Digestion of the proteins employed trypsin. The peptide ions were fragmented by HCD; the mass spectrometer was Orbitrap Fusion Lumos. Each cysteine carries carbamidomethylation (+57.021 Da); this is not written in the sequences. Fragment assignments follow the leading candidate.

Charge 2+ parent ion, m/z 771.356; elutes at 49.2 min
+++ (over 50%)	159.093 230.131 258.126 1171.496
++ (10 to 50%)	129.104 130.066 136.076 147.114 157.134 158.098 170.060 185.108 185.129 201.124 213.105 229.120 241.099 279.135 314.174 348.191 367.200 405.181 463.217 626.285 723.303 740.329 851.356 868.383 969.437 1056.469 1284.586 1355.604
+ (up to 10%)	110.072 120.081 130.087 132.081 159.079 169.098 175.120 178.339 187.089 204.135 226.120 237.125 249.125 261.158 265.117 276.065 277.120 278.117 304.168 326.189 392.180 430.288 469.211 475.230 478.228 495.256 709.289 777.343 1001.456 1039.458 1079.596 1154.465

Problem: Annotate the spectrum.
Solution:
y1-H2O 129.10
y1-NH3 130.09
imm Y 136.08
y1 147.11
int. AI-CO 157.13
imm W 159.09
int. AI 185.13
int. ID-CO 201.12
int. ID 229.12
a2 230.13
b2 258.13
y2 261.16
int. NY 278.12
y3 348.19
y4 463.22
y5 626.29
y6-NH3 723.30
y6 740.33
y7-NH3 851.36
y7 868.38
y8 969.44
y9 1056.47
y10-NH3 1154.47
y10 1171.50
y11 1284.59
y12 1355.60

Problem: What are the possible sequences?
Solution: {"WAIDSTQNYDSNK": "99%"}

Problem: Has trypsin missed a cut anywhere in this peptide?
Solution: Missed sites: 0.

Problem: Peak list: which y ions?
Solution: y1, y2, y3, y4, y5, y6, y7, y8, y9, y10, y11 and y12.

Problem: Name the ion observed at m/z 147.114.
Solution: That peak, m/z 147.114, is y1: the last residue (K), charge 1+.